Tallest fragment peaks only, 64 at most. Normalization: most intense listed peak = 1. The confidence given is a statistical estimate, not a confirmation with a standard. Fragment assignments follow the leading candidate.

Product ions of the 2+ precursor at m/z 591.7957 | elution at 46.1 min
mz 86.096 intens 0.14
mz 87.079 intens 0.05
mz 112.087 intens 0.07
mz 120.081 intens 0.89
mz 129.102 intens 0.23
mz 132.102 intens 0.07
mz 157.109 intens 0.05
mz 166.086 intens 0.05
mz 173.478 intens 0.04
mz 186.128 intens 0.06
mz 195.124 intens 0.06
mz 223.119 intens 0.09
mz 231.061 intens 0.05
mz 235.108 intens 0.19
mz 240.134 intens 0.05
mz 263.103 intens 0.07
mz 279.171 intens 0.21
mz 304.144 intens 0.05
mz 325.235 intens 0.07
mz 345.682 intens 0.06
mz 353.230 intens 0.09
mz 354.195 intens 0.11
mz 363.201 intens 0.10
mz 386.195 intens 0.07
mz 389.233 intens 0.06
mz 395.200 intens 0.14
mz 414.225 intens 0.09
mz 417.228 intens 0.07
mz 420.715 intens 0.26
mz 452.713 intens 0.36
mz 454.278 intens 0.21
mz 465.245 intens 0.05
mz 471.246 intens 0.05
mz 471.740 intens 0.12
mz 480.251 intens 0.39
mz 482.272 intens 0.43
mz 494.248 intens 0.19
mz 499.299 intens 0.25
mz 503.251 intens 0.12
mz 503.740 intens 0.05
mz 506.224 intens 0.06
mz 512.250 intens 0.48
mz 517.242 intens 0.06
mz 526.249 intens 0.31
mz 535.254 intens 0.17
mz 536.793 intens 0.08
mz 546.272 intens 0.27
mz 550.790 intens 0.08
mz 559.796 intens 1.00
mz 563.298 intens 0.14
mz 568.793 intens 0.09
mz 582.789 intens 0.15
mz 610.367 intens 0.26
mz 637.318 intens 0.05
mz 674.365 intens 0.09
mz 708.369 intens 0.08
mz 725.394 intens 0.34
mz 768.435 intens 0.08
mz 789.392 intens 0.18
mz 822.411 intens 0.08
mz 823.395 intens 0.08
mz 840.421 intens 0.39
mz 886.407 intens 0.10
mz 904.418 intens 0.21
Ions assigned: y1 = 132.102; y2 = 279.171; y5 = 637.318; b2 = 304.144; b3 = 417.228; b4 = 546.272; b5 = 674.365; b6 = 789.392; b6²⁺ = 395.200; b7 = 904.418; b7²⁺ = 452.713; b8²⁺ = 526.249; b3-CH4SO = 353.230; b4-CH4SO = 482.272; b5-CH4SO = 610.367; b6-CH4SO = 725.394; b6-H2O²⁺ = 386.195; b7-CH4SO = 840.421; b7-H2O = 886.407; b8-H2O²⁺ = 517.242; a3 = 389.233; precursor-CH4SO²⁺ = 559.796; precursor-H2O²⁺ = 582.789; internal KDDF = 506.224; immonium L/I = 86.096; immonium R-NH3 = 112.087; immonium F = 120.081
Proposed sequence: RM(+15.99)LEKDDFL, almost certain
Mods: oxidation on M2 | Molecular formula: C51H83N13O17S | Calculated monoisotopic mass: 1181.5751 Da | Error: +1.5 ppm | Matched intensity: 58% | Protein's organism: Homo sapiens

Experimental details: The analysed material came from Homo sapiens. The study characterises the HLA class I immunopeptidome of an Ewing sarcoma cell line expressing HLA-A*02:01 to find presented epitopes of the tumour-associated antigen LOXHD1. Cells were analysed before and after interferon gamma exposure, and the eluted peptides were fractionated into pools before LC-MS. The peptides were measured without protease digestion. The instrument was Orbitrap Fusion, and the fragmentation method was HCD.